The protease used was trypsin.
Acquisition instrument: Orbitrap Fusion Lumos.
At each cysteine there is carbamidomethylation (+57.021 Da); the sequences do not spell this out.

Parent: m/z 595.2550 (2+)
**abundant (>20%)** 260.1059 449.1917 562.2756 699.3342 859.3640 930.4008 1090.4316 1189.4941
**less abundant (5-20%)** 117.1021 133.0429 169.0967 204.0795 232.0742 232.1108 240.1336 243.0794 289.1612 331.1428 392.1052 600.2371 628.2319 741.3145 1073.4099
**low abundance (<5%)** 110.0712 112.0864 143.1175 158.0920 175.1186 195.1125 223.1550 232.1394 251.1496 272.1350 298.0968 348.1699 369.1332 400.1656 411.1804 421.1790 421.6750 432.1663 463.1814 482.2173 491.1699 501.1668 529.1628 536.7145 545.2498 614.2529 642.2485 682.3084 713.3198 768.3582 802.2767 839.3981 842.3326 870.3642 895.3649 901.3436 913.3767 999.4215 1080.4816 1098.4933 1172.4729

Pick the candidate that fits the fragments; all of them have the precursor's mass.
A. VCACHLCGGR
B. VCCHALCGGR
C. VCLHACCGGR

VCACHLCGGR, labeled A. Matched b and y ions by option: 15 for A, 11 for B and 9 for C.

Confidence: 0.99
Assignments: y1 = 175.12, y2 = 232.14, y3 = 289.16, y4 = 449.19, y5 = 562.28, y6 = 699.33, y7 = 859.36, y8 = 930.40, y9 = 1090.43, b2 = 260.11, b3 = 331.14, b4 = 491.17, b5 = 628.23, b6 = 741.31, b7 = 901.34, y1-NH3 = 158.09, y3-NH3 = 272.14, y4-NH3 = 432.17, y5-NH3 = 545.25, y6-NH3 = 682.31, y7-NH3 = 842.33, y7-NH3++ = 421.68, y8-NH3 = 913.38, y9-NH3 = 1073.41, a2 = 232.11, a4 = 463.18, a5 = 600.24, a6 = 713.32, precursor = 1189.49, int CA-CO = 204.08, int HL-CO = 223.16, int CA = 232.07, int HL = 251.15, int CH = 298.10, int ACH = 369.13, int CAC = 392.11, int CHL = 411.18, int ACHL = 482.22, int CACH = 529.16, Imm-H = 110.07, Imm-R-NH3 = 112.09, Imm-C(cam) = 133.04